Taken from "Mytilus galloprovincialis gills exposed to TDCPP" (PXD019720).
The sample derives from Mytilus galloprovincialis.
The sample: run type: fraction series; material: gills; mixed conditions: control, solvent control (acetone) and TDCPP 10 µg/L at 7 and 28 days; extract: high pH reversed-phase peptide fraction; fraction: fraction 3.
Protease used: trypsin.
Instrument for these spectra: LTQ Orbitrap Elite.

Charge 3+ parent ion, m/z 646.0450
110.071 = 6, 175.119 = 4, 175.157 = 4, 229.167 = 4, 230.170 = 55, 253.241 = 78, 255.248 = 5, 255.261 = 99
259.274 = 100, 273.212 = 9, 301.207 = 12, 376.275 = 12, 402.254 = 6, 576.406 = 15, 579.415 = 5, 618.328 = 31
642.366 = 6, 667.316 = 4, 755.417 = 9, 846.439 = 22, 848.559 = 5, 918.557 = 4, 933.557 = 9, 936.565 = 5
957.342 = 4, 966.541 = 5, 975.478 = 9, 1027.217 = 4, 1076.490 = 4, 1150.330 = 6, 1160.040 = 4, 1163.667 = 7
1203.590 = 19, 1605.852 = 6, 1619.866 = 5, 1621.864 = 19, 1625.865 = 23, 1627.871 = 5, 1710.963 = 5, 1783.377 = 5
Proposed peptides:
1) (tmt)-ATTDLDELDK(tmt)K(tmt) | confident
Modified residues: a TMT 6/10/11-plex tag on the N-terminus, a TMT 6/10/11-plex tag on K10 and a TMT 6/10/11-plex tag on K11; Monoisotopic mass: 1935.1133 Da; Mass error: -0.1 ppm; Backbone bonds with an ion: 8 of 10; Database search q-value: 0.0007
Peak labels: 230.170 [intact tag] | 273.212 [a1] | 301.207 [b1] | 376.275 [y1] | 402.254 [b2] | 618.328 [b4] | 846.439 [b6] | 848.559 [y3] | 975.478 [b7] | 1203.590 [b9]